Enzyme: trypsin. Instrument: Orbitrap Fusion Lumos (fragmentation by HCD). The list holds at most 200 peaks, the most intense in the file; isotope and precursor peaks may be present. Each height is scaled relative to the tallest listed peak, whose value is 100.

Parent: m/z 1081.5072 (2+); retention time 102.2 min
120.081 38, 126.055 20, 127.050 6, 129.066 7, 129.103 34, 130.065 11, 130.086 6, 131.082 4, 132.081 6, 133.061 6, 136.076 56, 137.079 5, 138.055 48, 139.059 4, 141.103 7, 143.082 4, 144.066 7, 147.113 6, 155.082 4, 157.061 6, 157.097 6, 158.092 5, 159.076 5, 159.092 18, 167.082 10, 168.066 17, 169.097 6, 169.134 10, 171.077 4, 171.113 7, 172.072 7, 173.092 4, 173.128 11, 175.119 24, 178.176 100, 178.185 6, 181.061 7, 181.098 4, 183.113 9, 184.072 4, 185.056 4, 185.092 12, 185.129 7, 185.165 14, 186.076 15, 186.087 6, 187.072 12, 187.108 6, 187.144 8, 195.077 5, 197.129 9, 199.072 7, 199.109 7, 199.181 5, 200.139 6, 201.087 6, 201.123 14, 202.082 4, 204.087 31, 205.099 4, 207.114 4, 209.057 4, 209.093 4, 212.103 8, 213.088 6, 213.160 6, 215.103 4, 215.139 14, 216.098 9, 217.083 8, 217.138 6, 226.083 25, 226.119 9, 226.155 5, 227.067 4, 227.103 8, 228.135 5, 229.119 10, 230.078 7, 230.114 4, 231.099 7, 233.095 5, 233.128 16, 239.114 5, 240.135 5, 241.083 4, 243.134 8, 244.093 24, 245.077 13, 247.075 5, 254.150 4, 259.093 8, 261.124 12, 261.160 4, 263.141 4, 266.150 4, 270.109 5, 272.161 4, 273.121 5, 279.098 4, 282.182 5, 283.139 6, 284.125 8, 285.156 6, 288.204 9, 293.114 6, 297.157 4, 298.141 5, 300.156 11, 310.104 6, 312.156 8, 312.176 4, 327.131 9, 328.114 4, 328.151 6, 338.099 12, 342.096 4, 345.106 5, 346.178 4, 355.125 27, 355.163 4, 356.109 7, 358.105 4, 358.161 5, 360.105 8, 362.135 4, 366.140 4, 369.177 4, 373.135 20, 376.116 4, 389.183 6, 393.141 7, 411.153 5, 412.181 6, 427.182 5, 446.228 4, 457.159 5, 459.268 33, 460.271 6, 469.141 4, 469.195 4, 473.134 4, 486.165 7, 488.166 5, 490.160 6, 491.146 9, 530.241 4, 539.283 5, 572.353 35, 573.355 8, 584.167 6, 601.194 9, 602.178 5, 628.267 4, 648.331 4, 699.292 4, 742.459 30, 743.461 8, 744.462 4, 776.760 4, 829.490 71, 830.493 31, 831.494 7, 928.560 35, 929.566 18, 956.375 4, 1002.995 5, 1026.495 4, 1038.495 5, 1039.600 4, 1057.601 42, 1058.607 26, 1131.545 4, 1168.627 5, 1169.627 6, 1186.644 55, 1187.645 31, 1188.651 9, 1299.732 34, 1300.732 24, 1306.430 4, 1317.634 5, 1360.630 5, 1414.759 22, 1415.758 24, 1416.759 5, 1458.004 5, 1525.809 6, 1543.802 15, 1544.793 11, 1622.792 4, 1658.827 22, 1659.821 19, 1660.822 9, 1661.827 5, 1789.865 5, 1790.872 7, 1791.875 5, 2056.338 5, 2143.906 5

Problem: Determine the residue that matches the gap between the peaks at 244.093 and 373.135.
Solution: A difference of 129.042 is observed; it matches glutamate (E), residue mass 129.043.

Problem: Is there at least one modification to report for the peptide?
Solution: Yes. What should be reported: deamidation on N7 and deamidation on Q10.

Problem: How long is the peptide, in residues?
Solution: 19 residues.

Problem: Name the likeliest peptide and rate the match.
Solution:
1) ENEMDEN(deam)LEQ(deam)VSGIIGNLR - secure, 99%

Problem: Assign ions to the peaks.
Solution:
  158.092 y1-NH3
  175.119 y1
  216.098 a2
  226.083 b2-H2O
  227.067 b2-NH3
  244.093 b2
  285.156 internal IGN
  288.204 y2
  342.096 internal DEN(deam)-H2O
  355.125 b3-H2O
  356.109 b3-NH3
  358.105 internal EMD-H2O
  358.161 internal EN(deam)L
  360.105 internal DEN(deam)
  373.135 b3
  376.116 internal EMD
  459.268 y4
  460.271 y4 isotope
  486.165 b4-H2O
  490.160 internal NEMD
  491.146 internal MDEN(deam)
  572.353 y5
  573.355 y5 isotope
  601.194 b5-H2O
  602.178 b5-NH3
  742.459 y7
  743.461 y7 isotope
  744.462 y7 2nd isotope
  829.490 y8
  830.493 y8 isotope
  831.494 y8 2nd isotope
  928.560 y9
  929.566 y9 isotope
  1039.600 y10-H2O
  1057.601 y10
  1058.607 y10 isotope
  1168.627 y11-H2O
  1169.627 y11-NH3
  1186.644 y11
  1187.645 y11 isotope
  1188.651 y11 2nd isotope
  1299.732 y12
  1300.732 y12 isotope
  1414.759 y13
  1415.758 y13 isotope
  1416.759 y13 2nd isotope
  1543.802 y14
  1544.793 y14 isotope
  1658.827 y15
  1659.821 y15 isotope
  1660.822 y15 2nd isotope
  1661.827 y15 3rd isotope
  1789.865 y16
  1790.872 y16 isotope
  1791.875 y16 2nd isotope

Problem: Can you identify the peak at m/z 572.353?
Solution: m/z 572.353 is identified as y5, representing the last 5 residues (IGNLR), charge 1+.

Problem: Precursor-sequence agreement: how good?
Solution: The m/z calculates to 1081.4995, so the error is +7.1 ppm.

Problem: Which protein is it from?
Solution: Synaptosomal-associated protein 25 (SNAP25, P60878, Gallus gallus), residues 143 to 161; the same sequence is also encoded elsewhere (other genes: 1).